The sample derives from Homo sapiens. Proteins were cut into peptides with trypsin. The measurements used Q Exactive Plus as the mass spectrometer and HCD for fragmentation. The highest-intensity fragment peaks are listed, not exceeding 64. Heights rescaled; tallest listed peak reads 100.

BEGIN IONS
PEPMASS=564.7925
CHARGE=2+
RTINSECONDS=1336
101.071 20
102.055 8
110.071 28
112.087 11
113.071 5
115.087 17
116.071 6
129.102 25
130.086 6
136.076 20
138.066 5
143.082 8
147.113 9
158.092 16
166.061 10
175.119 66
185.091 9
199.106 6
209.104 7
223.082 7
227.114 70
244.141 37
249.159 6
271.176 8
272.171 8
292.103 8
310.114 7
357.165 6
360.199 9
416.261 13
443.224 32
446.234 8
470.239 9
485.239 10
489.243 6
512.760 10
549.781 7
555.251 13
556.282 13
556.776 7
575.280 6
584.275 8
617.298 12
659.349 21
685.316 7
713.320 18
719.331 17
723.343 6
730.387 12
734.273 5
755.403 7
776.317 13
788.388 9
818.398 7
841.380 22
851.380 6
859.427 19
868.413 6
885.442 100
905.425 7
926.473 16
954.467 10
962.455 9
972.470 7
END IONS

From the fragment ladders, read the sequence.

Neutral mass 1127.570 Da (precursor m/z 564.7925, 2+).

For the y series, read from the C-terminus and start from water plus a proton (19.018):
y1 175.119: +156.101 = R
y3 416.261: +241.142 = a gap consistent with L/I + Q
y5 659.349: +243.088 = a gap consistent with D + Q, or E + N, or G + W
y6 788.388: +129.039 = E
y7 885.442: +97.054 = P
Gap between the last y ion and the whole peptide (MH+): 243.14 = a gap consistent with D + K, or R + S

b series, read from the N-terminus, beginning at a proton (1.007):
b2 244.141: +243.134 = a gap consistent with D + K, or R + S
b4 470.239: +226.098 = a gap consistent with E + P
b5 584.275: +114.036 = N
b6 713.320: +129.045 = E
b7 841.380: +128.060 = Q
b8 954.467: +113.087 = L/I
Step from the final b ion to the whole peptide (MH+ - H2O): 156.10 = R

Result: <243.134>PENEQLR, incomplete where a mass is shown. L is written for L/I.

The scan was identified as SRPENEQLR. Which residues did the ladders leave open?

SR weighs 243.133, for the gap of 243.134.
Peptide mass: 1127.568 Da (calculated).

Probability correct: 99%
Ions assigned: Imm-Q = 101.07, Imm-E = 102.06, Imm-R-17 = 112.09, y1-17 = 158.09, y1 = 175.12, b2-17 = 227.11, b2 = 244.14, y2-17 = 271.18, b6^2+ = 357.17, y3 = 416.26, y7^2+ = 443.22, b4 = 470.24, NEQL internal = 485.24, y8-17^2+ = 512.76, precursor-17^2+ = 556.28, b5 = 584.28, y5 = 659.35, b6 = 713.32, y6 = 788.39, b7 = 841.38, y7-17 = 868.41, y7 = 885.44, a8 = 926.47, b8 = 954.47